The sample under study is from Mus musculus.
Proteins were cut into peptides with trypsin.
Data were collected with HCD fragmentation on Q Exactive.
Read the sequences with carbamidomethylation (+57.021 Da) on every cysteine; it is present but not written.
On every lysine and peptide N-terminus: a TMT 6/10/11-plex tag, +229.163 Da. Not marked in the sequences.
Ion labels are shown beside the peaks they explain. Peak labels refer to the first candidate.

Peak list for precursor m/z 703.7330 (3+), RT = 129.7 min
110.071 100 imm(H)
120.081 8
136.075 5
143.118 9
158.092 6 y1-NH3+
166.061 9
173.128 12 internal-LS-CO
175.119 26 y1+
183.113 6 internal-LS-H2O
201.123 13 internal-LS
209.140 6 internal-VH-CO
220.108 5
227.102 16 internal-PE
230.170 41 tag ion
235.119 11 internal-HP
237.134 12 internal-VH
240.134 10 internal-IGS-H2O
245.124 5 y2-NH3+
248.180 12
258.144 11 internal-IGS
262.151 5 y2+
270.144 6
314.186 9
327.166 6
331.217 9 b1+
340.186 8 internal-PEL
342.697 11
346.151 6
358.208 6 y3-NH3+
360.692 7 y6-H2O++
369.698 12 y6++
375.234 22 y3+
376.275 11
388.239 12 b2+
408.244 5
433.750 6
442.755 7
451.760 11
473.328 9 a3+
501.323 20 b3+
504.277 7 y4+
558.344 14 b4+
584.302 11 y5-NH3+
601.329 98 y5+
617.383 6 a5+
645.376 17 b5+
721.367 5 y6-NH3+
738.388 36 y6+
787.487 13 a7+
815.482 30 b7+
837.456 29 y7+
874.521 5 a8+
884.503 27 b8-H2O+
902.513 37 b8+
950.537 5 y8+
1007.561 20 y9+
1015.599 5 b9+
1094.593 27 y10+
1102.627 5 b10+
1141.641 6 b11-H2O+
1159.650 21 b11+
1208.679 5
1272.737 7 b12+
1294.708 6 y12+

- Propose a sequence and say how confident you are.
  1. TGIGSGLSLSGIVHPELSR (99%)